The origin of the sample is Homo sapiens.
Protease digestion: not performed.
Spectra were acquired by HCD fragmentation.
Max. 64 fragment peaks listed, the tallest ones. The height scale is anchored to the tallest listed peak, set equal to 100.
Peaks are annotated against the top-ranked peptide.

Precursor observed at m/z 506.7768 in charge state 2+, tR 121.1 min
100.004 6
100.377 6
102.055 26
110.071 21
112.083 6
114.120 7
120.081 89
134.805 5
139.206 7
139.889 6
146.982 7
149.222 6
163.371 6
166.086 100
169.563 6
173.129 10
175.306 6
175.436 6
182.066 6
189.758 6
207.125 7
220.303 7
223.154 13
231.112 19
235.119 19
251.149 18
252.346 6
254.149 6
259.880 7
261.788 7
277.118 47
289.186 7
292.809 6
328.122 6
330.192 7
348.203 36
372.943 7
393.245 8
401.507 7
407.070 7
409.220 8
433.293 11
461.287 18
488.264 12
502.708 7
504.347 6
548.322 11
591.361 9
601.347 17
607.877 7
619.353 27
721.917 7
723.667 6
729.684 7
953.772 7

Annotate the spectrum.
166.086 y1 +F
348.203 b3 +LPH
461.287 b4 +L
548.322 b5 +S
619.353 b6 +A
277.118 y2-18
330.192 b3-18
601.347 b6-18
433.293 a4
591.361 a6
207.125 PH-28 internal
223.154 HL-28 internal
235.119 PH internal
251.149 HL internal
409.220 HLSA internal
102.055 imm. E
110.071 imm. H
120.081 imm. F

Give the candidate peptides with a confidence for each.
LPHLSAVEF - highly likely

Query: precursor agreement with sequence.
The theoretical m/z is 506.7767, which gives an error of +0.1 ppm.

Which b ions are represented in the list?
b3, b4, b5 and b6.

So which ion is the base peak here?
mz=166.086; ion=y1; description=the last residue (F), charge 1+